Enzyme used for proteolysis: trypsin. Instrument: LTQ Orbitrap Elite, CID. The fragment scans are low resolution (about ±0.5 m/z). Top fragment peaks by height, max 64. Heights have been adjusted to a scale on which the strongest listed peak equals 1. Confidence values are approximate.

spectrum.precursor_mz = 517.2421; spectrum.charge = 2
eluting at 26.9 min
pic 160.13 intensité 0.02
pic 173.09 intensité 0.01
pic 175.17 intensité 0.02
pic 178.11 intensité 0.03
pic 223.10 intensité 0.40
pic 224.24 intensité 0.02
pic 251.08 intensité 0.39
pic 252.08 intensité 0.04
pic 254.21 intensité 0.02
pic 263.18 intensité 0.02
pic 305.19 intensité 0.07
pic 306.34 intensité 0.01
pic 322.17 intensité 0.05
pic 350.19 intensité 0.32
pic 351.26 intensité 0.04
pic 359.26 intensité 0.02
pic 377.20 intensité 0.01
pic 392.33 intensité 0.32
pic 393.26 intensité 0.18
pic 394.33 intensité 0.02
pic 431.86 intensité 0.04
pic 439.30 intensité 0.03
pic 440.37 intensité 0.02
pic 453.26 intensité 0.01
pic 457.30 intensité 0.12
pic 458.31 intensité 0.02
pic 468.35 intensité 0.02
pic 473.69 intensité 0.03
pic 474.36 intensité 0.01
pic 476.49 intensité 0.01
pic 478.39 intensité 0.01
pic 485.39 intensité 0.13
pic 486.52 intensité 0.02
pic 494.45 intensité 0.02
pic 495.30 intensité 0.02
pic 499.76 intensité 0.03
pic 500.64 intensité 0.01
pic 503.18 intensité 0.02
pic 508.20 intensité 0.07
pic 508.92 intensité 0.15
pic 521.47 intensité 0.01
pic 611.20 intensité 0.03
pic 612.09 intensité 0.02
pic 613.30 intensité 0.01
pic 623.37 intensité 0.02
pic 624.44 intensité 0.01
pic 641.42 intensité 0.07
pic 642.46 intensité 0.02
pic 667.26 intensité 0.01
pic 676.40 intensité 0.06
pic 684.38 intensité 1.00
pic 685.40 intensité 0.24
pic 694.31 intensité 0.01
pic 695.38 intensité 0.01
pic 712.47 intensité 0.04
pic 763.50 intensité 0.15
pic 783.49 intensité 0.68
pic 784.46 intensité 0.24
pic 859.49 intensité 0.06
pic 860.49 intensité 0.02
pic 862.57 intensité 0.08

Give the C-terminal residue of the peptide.
Arginine, written R.

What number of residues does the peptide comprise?
Residue count: 8.

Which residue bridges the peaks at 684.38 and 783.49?
The gap comes to 99.11. The residue that fits is valine (V), residue mass 99.07.

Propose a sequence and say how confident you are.
SYVYQAM(+15.99)R - 99%

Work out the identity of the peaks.
m/z 684.38: y5
m/z 783.49: y6
m/z 223.10: a2
m/z 251.08: b2
m/z 350.19: b3
m/z 392.33: y6²⁺
m/z 685.40: y5 13C
m/z 784.46: y6 13C
m/z 393.26: y3
m/z 485.39: a4
m/z 508.20: prec-H2O²⁺
m/z 305.19: y2-NH3
m/z 641.42: b5
m/z 859.49: b7
m/z 351.26: b3 13C
m/z 712.47: b6
m/z 473.69: y7²⁺
m/z 175.17: y1
m/z 394.33: y3 13C
m/z 642.46: b5 13C
m/z 860.49: b7 13C

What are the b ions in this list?
b2, b3, b5, b6 and b7.

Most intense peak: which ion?
At m/z 684.38 the ion is y5, which denotes the last 5 residues (YQAMR), charge 1+.